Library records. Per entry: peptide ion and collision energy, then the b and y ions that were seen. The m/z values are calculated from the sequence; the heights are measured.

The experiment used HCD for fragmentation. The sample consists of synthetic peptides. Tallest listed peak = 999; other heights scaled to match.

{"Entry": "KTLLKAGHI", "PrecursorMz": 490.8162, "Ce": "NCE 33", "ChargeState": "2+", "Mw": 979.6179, "ms2": [[132.102,143,"y1"],[230.150,245,"b2"],[269.161,204,"y2"],[326.182,122,"y3"],[328.229,41,"b6++"],[343.234,82,"b3"],[376.245,82,"y7++"],[397.219,347,"y4"],[425.269,591,"b8++"],[426.769,306,"y8++"],[456.318,102,"b4"],[525.314,571,"y5"],[638.398,673,"y6"],[751.482,979,"y7"],[852.530,999,"y8"]]}

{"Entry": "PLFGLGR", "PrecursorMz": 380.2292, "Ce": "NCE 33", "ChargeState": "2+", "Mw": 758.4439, "ms2": [[175.119,120,"y1"],[211.144,160,"b2"],[232.140,30,"y2"],[345.224,40,"y3"],[402.246,300,"y4"],[549.314,999,"y5"],[662.398,500,"y6"]]}

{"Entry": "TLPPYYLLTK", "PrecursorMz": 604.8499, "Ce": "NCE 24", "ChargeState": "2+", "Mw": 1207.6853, "ms2": [[215.139,50,"b2"],[449.258,10,"y7++"],[497.784,999,"y8++"],[897.508,40,"y7"],[994.561,160,"y8"]]}

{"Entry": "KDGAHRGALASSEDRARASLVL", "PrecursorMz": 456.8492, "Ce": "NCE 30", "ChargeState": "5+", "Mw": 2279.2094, "ms2": [[132.102,721,"y1"],[231.170,44,"y2"],[244.129,44,"b2"],[265.140,44,"b8+++"],[302.835,44,"b9+++"],[326.514,33,"b10+++"],[333.178,22,"b6++"],[355.525,11,"b11+++"],[397.207,366,"b8++"],[443.285,78,"y8++"],[453.749,588,"b9++"],[489.267,300,"b10++"],[500.799,166,"y9++"],[532.783,55,"b11++"],[565.320,166,"y10++"],[576.299,44,"b12++"],[608.836,555,"y11++"],[637.017,55,"y18+++"],[640.821,33,"b13++"],[646.328,155,"b19+++"],[652.352,999,"y12++"],[665.348,322,"b6"],[684.023,78,"b20+++"],[687.870,300,"y13++"]]}

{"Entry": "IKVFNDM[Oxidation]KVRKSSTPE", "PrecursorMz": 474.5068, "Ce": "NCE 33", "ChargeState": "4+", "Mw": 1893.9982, "ms2": [[148.060,130,"y1"],[242.186,200,"b2"],[245.113,999,"y2"],[341.255,80,"b3"],[346.161,10,"y3"],[393.545,10,"y10+++"],[452.248,10,"y8++"],[516.296,30,"y9++"],[518.924,20,"y13+++"],[550.971,100,"b14+++"],[551.947,50,"y14+++"],[589.814,30,"y10++"],[594.645,70,"y15+++"],[647.327,70,"y11++"],[648.320,20,"y6"],[704.348,110,"y12++"],[717.393,40,"b6"],[777.883,110,"y13++"],[827.417,20,"y14++"]]}

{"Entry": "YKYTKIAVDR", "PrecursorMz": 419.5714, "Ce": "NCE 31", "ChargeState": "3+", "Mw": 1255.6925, "ms2": [[175.119,370,"y1"],[230.629,10,"y4++"],[287.171,30,"y5++"],[290.146,90,"y2"],[292.166,130,"b2"],[351.219,130,"y6++"],[389.214,260,"y3"],[399.231,60,"b6++"],[401.743,90,"y7++"],[455.229,60,"b3"],[460.251,999,"y4"],[483.274,350,"y8++"],[484.284,30,"b8++"],[547.322,260,"y9++"],[556.277,40,"b4"],[573.336,460,"y5"],[684.372,60,"b5"],[701.430,160,"y6"],[802.478,110,"y7"],[965.541,30,"y8"]]}

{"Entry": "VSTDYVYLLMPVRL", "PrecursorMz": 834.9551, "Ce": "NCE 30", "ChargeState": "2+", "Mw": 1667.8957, "ms2": [[187.108,130,"b2"],[288.203,70,"y2"],[387.271,10,"y3"],[403.182,140,"b4"],[484.324,789,"y4"],[566.246,210,"b5"],[615.365,719,"y5"],[665.314,70,"b6"],[728.449,569,"y6"],[828.377,30,"b7"],[841.533,460,"y7"],[941.461,40,"b8"],[1004.596,999,"y8"],[1054.546,20,"b9"],[1103.665,370,"y9"],[1185.586,20,"b10"],[1266.728,130,"y10"],[1381.755,80,"y11"],[1482.802,50,"y12"],[1569.834,30,"y13"]]}

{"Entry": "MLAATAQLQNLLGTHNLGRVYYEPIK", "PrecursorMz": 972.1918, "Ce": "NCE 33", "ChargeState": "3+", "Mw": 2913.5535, "ms2": [[147.113,330,"y1"],[245.132,999,"b2"],[260.197,100,"y2"],[316.169,879,"b3"],[357.250,939,"y3"],[387.206,120,"b4"],[486.292,100,"y4"],[488.254,80,"b5"],[559.291,70,"b6"],[649.356,160,"y5"],[687.349,70,"b7"],[744.902,90,"y12++"],[795.425,80,"y13++"],[812.419,110,"y6"],[823.936,160,"y14++"],[880.478,250,"y15++"],[911.487,130,"y7"],[928.492,80,"b9"],[937.020,160,"y16++"],[994.042,210,"y17++"],[1042.535,70,"b10"],[1058.071,250,"y18++"],[1114.613,340,"y19++"],[1124.610,160,"y9"],[1133.610,70,"b21++"],[1178.642,200,"y20++"],[1214.161,270,"y21++"],[1264.685,220,"y22++"],[1335.722,160,"y24++"],[1351.737,120,"y11"],[1488.796,110,"y12"],[1646.865,270,"y14"],[1759.949,140,"y15"]]}

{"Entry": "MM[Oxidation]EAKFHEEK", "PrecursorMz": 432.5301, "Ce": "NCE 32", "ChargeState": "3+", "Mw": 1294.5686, "ms2": [[147.113,852,"y1"],[271.632,263,"y4++"],[276.155,579,"y2"],[279.083,337,"b2"],[345.166,137,"y5++"],[405.198,494,"y3"],[408.126,126,"b3"],[409.214,200,"y6++"],[444.732,536,"y7++"],[446.196,42,"b7++"],[479.163,42,"b4"],[509.254,347,"y8++"],[510.717,84,"b8++"],[542.257,999,"y4"],[582.771,757,"y9++"],[689.325,894,"y5"],[817.420,326,"y6"],[888.457,400,"y7"],[1017.500,42,"y8"]]}

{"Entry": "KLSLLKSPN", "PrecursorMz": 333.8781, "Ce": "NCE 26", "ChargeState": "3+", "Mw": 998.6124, "ms2": [[133.061,298,"y1"],[230.114,986,"y2"],[242.186,713,"b2"],[317.146,402,"y3"],[329.218,934,"b3"],[385.760,545,"b7++"],[434.287,156,"b8++"],[442.302,999,"b4"],[445.241,973,"y4"],[555.386,182,"b5"],[558.325,234,"y5"],[683.481,91,"b6"]]}

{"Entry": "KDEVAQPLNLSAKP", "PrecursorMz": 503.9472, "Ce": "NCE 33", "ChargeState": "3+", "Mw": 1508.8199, "ms2": [[116.071,444,"y1"],[244.129,123,"b2"],[244.166,173,"y2"],[272.142,86,"b5++"],[315.203,37,"y3"],[336.172,173,"b6++"],[373.172,74,"b3"],[384.698,74,"b7++"],[402.235,210,"y4"],[420.253,173,"y8++"],[472.240,419,"b4"],[498.261,25,"b9++"],[543.277,580,"b5"],[554.803,25,"b10++"],[629.362,407,"y6"],[671.336,999,"b6"],[691.370,12,"y13++"],[742.446,86,"y7"],[768.389,25,"b7"],[839.499,247,"y8"],[881.473,37,"b8"],[995.516,37,"b9"]]}

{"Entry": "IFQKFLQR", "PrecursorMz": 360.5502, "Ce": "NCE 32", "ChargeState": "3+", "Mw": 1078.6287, "ms2": [[175.119,739,"y1"],[261.160,50,"b2"],[303.178,220,"y2"],[346.216,30,"y5++"],[389.218,40,"b3"],[410.245,50,"y6++"],[416.262,350,"y3"],[483.780,30,"y7++"],[517.313,40,"b4"],[563.330,999,"y4"],[691.425,849,"y5"],[819.484,100,"y6"]]}

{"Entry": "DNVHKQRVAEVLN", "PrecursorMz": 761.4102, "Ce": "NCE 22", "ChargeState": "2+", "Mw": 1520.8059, "ms2": [[133.061,20,"y1"],[230.077,20,"b2"],[246.145,40,"y2"],[345.213,20,"y3"],[466.204,40,"b4"],[474.256,30,"y4"],[524.786,30,"b9++"],[545.293,20,"y5"],[589.307,150,"b10++"],[594.299,30,"b5"],[597.341,90,"y10++"],[638.841,460,"b11++"],[646.875,30,"y11++"],[695.383,999,"b12++"],[703.897,150,"y12++"],[722.358,10,"b6"],[800.462,20,"y7"],[928.521,50,"y8"],[977.528,20,"b8"],[1048.565,40,"b9"],[1056.616,50,"y9"],[1177.607,30,"b10"],[1193.675,10,"y10"],[1276.676,30,"b11"]]}